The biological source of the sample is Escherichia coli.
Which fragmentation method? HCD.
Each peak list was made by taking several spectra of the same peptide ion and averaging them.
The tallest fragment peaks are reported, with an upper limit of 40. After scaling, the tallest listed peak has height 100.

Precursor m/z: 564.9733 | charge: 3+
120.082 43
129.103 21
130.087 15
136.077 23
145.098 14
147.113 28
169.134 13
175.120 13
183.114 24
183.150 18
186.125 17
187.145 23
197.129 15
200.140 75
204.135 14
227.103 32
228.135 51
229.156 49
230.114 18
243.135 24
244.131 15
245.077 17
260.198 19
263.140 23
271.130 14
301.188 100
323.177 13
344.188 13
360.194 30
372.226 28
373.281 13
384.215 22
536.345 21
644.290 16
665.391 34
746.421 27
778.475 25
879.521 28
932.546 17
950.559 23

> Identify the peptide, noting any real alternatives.
NLTADEVATLEYLLK
Confidence in the match: 0.99
Could also be: nothing close

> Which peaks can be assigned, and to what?
* 129.103 = y1-H2O
* 130.087 = y1-NH3
* 136.077 = Y immonium
* 147.113 = y1
* 187.145 = y3^2+
* 200.140 = a2
* 228.135 = b2
* 243.135 = int(LE)
* 245.077 = int(DE)
* 260.198 = y2
* 301.188 = a3
* 344.188 = int(TLE)
* 373.281 = y3
* 536.345 = y4
* 644.290 = b6
* 665.391 = y5
* 778.475 = y6
* 879.521 = y7
* 932.546 = y8-H2O
* 950.559 = y8

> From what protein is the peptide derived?
Multiple antibiotic resistance protein MarR (marR, P27245), residues 126 to 140.

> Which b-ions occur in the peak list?
b2 and b6.

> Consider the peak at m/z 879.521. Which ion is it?
What appears at m/z 879.521 is y7, namely the last 7 residues (TLEYLLK), charge 1+.

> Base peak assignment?
m/z 301.188 = a3; the first 3 residues (NLT), charge 1+, minus CO.